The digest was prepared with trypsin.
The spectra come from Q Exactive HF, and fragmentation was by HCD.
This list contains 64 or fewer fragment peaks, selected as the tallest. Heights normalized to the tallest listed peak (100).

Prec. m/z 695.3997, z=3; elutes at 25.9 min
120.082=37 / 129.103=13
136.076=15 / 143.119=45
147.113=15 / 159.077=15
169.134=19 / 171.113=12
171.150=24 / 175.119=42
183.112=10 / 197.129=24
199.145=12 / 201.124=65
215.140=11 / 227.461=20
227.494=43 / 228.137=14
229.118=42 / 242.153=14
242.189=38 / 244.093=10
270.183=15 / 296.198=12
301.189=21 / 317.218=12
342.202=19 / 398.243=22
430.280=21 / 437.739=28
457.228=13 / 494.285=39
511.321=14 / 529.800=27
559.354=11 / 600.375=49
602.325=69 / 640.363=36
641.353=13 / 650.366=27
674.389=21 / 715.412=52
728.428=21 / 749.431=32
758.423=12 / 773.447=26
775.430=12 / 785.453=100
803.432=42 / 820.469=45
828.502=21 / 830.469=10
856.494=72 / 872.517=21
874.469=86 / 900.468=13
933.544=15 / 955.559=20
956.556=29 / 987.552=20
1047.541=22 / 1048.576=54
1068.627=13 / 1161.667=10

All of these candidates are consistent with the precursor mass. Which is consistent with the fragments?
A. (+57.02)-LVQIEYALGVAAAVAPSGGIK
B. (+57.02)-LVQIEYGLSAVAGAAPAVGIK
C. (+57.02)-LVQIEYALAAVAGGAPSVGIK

Option C, (+57.02)-LVQIEYALAAVAGGAPSVGIK. Match counts for b and y ions: 11 for A, 8 for B and 15 for C.

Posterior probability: 85%
Ion assignments: 129.10: y1-H2O, 136.08: imm. Y, 143.12: a1, 147.11: y1, 171.11: b1, 228.14: int(VAG), 242.15: int(AAV), 242.19: a2, 270.18: b2, 317.22: y3, 398.24: b3, 511.32: b4, 600.38: y6, 640.36: b5, 728.43: y8, 785.45: y9, 803.43: b6, 856.49: y10, 874.47: b7, 955.56: y11, 987.55: b8